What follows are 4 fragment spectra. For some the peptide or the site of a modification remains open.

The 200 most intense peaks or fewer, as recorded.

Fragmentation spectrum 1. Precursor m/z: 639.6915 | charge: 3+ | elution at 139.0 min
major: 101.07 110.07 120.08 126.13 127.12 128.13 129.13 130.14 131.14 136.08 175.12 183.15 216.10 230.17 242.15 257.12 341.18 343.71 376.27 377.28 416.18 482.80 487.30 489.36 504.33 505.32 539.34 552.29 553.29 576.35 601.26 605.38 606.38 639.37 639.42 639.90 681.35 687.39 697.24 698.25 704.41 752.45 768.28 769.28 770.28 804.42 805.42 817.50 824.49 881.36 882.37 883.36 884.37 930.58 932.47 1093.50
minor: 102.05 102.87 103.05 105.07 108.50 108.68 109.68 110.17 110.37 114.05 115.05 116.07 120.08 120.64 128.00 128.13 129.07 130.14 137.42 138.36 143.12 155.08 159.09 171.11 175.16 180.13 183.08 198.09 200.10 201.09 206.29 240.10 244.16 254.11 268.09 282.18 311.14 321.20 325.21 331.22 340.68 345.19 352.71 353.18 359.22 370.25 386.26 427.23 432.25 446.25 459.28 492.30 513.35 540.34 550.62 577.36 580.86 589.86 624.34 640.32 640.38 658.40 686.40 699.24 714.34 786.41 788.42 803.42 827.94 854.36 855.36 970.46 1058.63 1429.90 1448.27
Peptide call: (+229.16)-QENPN(+0.98)MRLSQLK(+229.16), 65%; else (+229.16)-QENPNMRLSQLK(+229.16) with an M+1 precursor, 10%; else (+229.16)-QEN(+0.98)PNMRLSQLK(+229.16), 10%
Deamidation and a 13C precursor both add about 1 Da.
Ions assigned, assuming the first: 352.71 (y4^2), 359.22 (y1-17), 376.27 (y1), 377.28 (y1 iso1), 459.28 (a2), 487.30 (b2 or y6^2), 489.36 (y2), 553.29 (y7^2), 601.26 (b3), 681.35 (b4-17), 686.40 (y4-18), 687.39 (y4-17), 698.25 (b4), 699.24 (b4 iso1), 704.41 (y4), 817.50 (y5)

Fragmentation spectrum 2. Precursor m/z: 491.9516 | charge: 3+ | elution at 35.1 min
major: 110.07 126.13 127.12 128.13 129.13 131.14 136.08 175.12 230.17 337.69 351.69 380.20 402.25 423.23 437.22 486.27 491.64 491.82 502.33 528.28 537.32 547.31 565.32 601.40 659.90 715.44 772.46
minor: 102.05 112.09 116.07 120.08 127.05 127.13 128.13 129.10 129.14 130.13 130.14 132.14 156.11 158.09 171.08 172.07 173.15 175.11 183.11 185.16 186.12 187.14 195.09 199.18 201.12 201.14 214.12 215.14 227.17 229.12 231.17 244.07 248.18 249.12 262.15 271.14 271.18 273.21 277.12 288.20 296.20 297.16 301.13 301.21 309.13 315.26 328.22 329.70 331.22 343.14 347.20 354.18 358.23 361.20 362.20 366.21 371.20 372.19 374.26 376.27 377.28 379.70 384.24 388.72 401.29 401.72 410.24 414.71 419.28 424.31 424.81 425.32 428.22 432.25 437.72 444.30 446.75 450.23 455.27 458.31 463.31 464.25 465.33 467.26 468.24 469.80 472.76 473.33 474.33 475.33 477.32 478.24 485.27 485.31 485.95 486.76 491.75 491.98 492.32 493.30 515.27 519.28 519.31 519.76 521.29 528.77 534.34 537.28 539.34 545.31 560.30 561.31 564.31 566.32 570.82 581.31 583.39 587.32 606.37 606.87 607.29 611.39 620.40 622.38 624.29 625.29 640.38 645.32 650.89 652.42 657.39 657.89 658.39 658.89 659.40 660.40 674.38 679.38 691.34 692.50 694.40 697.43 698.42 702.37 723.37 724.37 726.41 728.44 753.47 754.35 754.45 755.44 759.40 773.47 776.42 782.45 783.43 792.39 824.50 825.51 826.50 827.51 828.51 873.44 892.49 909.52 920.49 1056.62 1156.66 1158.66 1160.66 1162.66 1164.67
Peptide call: (+229.16)-NGEAIDRSLLR with an M+1 precursor, 98%
Ions assigned: 175.12 (y1), 288.20 (y2), 380.20 (y6^2), 437.22 (y7^2), 502.33 (a3), 565.32 (y10^2), 601.40 (b4), 759.40 (y6)

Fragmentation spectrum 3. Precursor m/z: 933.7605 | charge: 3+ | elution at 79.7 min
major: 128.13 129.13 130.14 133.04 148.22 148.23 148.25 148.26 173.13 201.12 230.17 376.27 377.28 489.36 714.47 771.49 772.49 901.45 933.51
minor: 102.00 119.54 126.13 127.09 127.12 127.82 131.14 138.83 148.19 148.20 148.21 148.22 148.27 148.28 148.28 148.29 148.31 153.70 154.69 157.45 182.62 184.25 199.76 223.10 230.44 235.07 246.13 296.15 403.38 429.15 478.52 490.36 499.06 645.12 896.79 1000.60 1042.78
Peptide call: unknown

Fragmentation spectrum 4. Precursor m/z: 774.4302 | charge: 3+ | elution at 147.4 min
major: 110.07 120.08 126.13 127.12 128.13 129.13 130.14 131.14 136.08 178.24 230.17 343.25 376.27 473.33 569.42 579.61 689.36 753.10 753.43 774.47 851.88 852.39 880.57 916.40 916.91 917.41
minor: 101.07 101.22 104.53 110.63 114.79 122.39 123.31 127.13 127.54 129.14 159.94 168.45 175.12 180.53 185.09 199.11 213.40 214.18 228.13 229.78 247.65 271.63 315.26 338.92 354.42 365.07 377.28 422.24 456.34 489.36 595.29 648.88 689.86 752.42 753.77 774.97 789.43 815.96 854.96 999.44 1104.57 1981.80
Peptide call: (+229.16)-DATGDQ(+0.98)VTK(+229.16)DAAEAIK(+229.16), 50%
Ions assigned: 376.27 (y1), 377.28 (y1 iso1), 489.36 (y2), 689.36 (y4 or b5), 752.42 (y10^2), 916.91 (b14^2)

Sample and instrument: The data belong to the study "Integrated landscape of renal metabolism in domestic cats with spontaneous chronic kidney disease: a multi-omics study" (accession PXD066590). Biological source: Felis catus. The peptides result from digestion with trypsin. Instrument for these spectra: Orbitrap Fusion Lumos. Fragment tolerance: 0.5 m/z.